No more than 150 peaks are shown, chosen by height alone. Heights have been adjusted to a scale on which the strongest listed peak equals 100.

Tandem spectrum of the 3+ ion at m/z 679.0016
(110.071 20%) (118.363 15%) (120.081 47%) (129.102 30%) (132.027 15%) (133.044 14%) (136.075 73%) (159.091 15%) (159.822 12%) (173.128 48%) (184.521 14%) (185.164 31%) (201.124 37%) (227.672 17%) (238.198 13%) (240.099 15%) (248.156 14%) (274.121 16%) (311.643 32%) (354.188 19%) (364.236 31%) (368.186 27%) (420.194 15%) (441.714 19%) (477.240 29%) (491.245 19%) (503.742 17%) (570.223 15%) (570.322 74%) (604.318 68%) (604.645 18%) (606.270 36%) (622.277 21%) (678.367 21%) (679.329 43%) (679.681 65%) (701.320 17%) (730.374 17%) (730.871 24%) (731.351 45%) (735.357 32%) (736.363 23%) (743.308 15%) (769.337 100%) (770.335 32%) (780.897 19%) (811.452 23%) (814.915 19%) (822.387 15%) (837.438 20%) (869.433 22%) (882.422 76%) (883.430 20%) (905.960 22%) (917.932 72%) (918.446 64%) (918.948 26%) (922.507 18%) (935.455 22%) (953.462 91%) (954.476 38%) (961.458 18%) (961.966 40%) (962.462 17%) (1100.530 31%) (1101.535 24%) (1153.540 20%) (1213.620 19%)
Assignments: y2 at 248.156; y4 at 491.245; y5 at 606.270; y6 at 769.337; y7 at 882.422; y7(2+) at 441.714; y8 at 953.462; y8(2+) at 477.240; y9 at 1100.530; y10 at 1213.620; y14(2+) at 869.433; y15(2+) at 917.932; y16(2+) at 961.458; b2 at 201.124; b7 at 822.387; y1-18 at 129.102; y8-18 at 935.455; b8-17 at 918.446; a2 at 173.128; internal-LC(cam) at 274.121; internal-PLC(cam)HN at 622.277; internal-PLC(cam)HNL at 735.357; immonium H at 110.071; immonium F at 120.081; immonium C(cam) at 133.044; immonium Y at 136.075; internal-PLC(cam)HNL isotope at 736.363; y6 isotope at 770.335; y7 isotope at 883.430; y16(2+) isotope at 961.966; y16(2+) 2nd isotope at 962.462; y9 isotope at 1101.535
Best hit: ISPLC(cam)HNLFALYDENTK (99%)
Mods: carbamidomethylation on C5
Theoretical neutral mass: 2033.9881 Da
Error: -2.5 ppm
Intensity explained: 56%
Cleavages seen: 11 of 16
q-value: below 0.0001
Protein's organism: Homo sapiens
Order taken from the database: L4-N7, E14-N15, T16-K17

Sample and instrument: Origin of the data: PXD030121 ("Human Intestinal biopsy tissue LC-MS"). The material is from Homo sapiens. Cleavage enzyme: trypsin. Acquisition details: instrument Orbitrap Exploris 480, fragmentation HCD.